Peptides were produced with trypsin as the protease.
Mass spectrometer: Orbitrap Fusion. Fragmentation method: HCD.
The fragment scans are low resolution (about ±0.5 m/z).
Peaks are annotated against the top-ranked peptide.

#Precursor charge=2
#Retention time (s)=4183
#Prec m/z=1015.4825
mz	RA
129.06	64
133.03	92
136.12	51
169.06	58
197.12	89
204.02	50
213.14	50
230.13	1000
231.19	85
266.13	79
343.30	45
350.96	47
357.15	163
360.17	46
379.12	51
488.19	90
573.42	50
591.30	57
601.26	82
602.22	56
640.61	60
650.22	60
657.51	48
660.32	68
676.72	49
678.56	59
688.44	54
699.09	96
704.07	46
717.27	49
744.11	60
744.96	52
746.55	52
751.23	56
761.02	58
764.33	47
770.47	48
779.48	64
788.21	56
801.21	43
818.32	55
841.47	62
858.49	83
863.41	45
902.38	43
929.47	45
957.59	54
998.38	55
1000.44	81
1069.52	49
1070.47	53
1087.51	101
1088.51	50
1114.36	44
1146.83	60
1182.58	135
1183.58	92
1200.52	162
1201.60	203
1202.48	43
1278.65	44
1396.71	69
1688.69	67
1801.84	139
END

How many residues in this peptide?
18 residues long.

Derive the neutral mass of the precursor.
Result 2028.950 Da; calc: (m/z − 1.00728) × 2.

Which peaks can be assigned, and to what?
133.03: y1 +N; 230.13: y2 +P; 343.30: y3 +I; 360.17: b3 +IMD; 858.49: b7; 929.47: b8 +A; 1000.44: b9 +A; 1087.51: b10 +S; 1200.52: b11 +L; 601.26: b11++; 1396.71: b13 +PV; 699.09: b13++; 213.14: y2-NH3; 1069.52: b10-H2O; 1070.47: b10-NH3; 1182.58: b11-H2O; 136.12: Imm-Y; 1088.51: b10 13C; 1183.58: b11-H2O 13C

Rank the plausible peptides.
#1 IMDYPTHAASLPVC[Carbamidomethyl]MIPN [99%]

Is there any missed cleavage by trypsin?
No missed sites.

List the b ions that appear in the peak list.
b3, b7, b8, b9, b10, b11 and b13.